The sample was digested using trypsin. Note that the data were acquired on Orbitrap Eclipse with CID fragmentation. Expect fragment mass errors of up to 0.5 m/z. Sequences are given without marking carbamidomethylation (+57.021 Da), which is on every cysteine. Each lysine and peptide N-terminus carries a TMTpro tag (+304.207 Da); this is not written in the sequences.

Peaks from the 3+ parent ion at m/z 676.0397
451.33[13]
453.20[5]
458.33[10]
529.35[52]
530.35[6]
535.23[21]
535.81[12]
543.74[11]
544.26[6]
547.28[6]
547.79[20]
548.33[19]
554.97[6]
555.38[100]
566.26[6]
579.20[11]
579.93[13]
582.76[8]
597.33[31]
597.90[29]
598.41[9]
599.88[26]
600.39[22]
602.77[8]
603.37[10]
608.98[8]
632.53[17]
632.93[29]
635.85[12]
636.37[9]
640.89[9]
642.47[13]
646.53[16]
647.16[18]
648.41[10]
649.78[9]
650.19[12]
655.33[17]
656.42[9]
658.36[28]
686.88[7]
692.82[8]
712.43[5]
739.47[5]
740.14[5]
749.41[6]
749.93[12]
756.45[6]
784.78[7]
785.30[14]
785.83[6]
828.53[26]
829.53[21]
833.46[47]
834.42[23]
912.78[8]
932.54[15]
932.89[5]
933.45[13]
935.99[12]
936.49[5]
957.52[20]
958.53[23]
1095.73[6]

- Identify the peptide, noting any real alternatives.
  1. AEAAADVHEWLALLGR (firm, 99%)

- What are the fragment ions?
  458.33: y4, 529.35: y5, 530.35: y5+i, 535.23: b8²⁺, 547.79: y9²⁺, 597.33: y10²⁺, 599.88: b9²⁺, 642.47: y6, 655.33: y11²⁺, 692.82: b10²⁺, 749.41: b11²⁺, 828.53: y7, 833.46: b6, 834.42: b6+i, 932.54: b7, 957.52: y8

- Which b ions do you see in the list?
  b6, b7, b8, b9, b10 and b11.